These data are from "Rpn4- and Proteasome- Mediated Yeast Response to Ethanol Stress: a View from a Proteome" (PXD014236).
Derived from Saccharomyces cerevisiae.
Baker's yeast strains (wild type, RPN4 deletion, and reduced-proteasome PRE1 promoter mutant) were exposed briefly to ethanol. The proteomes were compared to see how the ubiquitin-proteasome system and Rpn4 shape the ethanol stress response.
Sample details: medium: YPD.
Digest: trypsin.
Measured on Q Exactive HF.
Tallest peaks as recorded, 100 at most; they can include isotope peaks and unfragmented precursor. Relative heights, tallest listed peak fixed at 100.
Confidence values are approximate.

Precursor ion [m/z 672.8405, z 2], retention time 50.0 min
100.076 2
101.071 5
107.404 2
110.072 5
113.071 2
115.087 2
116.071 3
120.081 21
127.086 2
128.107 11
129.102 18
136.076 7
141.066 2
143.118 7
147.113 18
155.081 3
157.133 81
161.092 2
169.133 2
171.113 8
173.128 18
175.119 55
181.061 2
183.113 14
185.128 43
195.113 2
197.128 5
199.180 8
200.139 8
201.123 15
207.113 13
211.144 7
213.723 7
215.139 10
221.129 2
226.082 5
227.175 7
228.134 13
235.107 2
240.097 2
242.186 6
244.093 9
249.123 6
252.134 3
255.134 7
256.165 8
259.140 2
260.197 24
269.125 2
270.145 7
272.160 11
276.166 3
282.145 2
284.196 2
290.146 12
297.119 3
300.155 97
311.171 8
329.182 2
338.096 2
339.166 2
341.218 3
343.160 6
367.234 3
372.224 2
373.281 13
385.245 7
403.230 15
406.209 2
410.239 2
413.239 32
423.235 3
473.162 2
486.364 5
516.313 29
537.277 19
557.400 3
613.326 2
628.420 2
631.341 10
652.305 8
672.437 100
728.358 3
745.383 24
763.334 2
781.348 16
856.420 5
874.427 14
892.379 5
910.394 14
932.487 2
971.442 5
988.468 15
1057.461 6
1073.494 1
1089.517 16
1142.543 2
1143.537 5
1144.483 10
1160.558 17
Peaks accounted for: 175.119 is y1, 290.146 is y2, 403.230 is y3, 516.313 is y4, 631.341 is y5, 745.383 is y6, 874.427 is y7, 988.468 is y8, 1089.517 is y9, 1160.558 is y10, 185.128 is b2, 256.165 is b3, 613.326 is y5-H2O, 728.358 is y6-NH3, 856.420 is y7-H2O, 971.442 is y8-NH3, 1142.543 is y10-H2O, 1143.537 is y10-NH3, 157.133 is a2, 343.160 is int. NDI, 473.162 is int. NEND
Hits:
1. AIATNENDILDR (99%)
Mods: none
Formula: C55H93N17O22
Calculated monoisotopic mass: 1343.6681 Da
Share of listed intensity explained: 34%
Cleavages seen: 10 of 11
Protein match: Threonine synthase (THR4, P16120)
Protein positions: 299-310
Observed mass: 1343.666 Da
Termini: one end was not made by the enzyme